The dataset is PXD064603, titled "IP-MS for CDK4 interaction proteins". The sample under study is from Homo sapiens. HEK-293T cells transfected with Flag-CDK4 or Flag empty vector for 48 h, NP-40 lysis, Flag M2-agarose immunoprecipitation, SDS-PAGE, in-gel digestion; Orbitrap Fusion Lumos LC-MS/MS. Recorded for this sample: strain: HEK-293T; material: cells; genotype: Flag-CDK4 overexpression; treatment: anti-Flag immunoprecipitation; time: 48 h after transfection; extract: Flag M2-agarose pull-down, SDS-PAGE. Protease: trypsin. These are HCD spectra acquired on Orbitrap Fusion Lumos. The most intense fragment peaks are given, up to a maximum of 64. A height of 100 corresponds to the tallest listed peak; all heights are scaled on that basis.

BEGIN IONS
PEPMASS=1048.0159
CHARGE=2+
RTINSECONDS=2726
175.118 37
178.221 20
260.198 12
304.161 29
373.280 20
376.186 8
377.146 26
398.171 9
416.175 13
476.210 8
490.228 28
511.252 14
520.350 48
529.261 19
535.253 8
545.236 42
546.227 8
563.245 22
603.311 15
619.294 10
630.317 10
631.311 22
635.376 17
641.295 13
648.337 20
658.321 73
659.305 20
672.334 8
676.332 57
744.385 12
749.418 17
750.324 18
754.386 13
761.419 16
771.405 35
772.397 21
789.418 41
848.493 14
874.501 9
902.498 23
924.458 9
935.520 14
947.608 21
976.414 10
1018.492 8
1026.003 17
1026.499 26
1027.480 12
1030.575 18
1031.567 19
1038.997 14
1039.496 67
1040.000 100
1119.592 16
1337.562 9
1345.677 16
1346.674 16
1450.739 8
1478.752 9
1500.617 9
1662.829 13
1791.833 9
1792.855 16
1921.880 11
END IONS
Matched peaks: y(1) (175.12), y(2) (304.16), y(4) (619.29), y(5) (750.32), y(7) (976.41), b(9) (1119.59), b(11) (1345.68), b(13) (1662.83), b(14) (1791.83), y(3)-NH3 (416.18), y(15)-NH3 (1921.88), precursor-H2O²⁺ (1039.00), precursor-NH3²⁺ (1039.50), precursor-NH3²⁺ M+1 (1040.00), b(11) M+1 (1346.67)
Peptide call: RVINLYQMTPEMWEER (high, 90%)
Formula: C92H143N25O27S2 | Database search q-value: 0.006 | Source protein: Merlin (NF2, P35240) | Protein positions: 172-187 | Organism: Homo sapiens | Observed mass: 2094.017 Da | Order not fixed by the main ion series: R1-T9, P10-E11